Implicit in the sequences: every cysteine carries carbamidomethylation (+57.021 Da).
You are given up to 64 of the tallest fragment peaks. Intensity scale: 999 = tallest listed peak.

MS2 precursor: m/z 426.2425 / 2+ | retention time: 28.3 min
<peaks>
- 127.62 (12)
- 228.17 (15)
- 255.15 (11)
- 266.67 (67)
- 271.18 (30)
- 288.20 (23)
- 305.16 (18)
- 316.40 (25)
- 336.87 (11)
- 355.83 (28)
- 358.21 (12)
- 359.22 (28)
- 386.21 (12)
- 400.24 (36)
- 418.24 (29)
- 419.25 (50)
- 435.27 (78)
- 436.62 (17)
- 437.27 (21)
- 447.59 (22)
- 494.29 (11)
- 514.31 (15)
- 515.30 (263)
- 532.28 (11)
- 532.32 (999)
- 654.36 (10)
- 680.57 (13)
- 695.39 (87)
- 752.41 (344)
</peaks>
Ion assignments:
- y4²⁺, 266.67
- y2-NH3, 271.18
- y2, 288.20
- int. PFL, 358.21
- y3-NH3, 418.24
- y3, 435.27
- y4-NH3, 515.30
- y4, 532.32
- y5, 695.39
- y6, 752.41
Proposed peptide: VGYPFLR
Match confidence: 99%
PTMs: none
Calculated monoisotopic mass: 850.4701 Da
Precursor mass error: +0.4 ppm
Matched intensity: 84%
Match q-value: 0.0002
Neutral mass: 850.470 Da
Residues whose order the peaks leave open: L6-R7

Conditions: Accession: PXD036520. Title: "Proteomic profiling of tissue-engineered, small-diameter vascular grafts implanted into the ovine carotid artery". In terms of species, the sample is from Ovis aries. Enzymatic digestion was performed using trypsin. Recorded on timsTOF Pro.